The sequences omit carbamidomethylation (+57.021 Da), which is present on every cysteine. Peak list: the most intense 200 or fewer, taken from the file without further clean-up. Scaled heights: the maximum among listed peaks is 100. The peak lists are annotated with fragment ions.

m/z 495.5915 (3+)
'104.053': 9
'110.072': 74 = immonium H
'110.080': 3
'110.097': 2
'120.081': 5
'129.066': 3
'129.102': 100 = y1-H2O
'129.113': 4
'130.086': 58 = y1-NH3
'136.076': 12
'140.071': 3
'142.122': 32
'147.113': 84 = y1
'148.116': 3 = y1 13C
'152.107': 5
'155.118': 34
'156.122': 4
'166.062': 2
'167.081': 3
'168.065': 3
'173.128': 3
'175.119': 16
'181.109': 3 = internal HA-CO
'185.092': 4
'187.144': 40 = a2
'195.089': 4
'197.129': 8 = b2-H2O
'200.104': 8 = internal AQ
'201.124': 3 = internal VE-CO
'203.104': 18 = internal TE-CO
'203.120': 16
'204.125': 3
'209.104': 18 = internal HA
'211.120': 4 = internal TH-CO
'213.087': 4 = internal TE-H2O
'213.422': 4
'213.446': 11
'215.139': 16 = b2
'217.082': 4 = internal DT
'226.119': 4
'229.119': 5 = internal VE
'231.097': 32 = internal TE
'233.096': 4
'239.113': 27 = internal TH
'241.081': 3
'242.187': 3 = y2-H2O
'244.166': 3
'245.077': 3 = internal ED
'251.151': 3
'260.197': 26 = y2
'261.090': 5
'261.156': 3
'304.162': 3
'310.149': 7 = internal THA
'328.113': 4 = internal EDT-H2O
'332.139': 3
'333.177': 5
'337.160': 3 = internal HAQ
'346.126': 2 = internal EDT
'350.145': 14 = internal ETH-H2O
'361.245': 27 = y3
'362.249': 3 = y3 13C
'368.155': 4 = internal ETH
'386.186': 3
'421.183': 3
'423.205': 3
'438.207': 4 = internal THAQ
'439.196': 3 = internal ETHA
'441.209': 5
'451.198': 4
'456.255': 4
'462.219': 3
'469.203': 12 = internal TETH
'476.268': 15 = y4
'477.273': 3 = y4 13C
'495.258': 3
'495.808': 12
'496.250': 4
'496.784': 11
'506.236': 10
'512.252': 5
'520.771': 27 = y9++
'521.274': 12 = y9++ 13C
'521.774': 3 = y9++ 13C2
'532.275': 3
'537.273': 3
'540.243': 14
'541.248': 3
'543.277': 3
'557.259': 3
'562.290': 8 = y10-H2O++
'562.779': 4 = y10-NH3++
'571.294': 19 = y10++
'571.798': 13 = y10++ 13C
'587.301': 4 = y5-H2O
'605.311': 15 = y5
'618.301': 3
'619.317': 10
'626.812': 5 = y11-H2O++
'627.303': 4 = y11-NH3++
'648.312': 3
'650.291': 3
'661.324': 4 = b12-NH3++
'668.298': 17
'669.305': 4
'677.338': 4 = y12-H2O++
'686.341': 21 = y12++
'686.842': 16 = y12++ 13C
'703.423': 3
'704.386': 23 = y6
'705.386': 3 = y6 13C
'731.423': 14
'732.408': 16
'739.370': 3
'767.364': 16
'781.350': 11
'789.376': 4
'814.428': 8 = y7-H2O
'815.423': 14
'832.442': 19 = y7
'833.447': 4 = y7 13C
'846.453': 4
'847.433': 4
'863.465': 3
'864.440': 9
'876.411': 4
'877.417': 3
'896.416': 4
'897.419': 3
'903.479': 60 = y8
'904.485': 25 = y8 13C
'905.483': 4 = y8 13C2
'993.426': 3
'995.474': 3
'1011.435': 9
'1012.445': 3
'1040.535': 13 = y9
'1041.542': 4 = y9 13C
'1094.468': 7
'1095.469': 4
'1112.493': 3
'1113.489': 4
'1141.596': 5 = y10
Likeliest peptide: ITETHAQVEDTLK
Confidence in the match: high, 99%
Close rivals: none close
Theoretical neutral mass: 1483.7518 Da
Matched intensity: 66%
Bonds covered: 12 of 12
Protein match: Uncharacterized protein (DPMN_144284, A0A9D4GFB3)
Location: 54-66

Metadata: The sample was taken from Dreissena polymorpha. Protease: trypsin. MS/MS acquired on Q Exactive HF.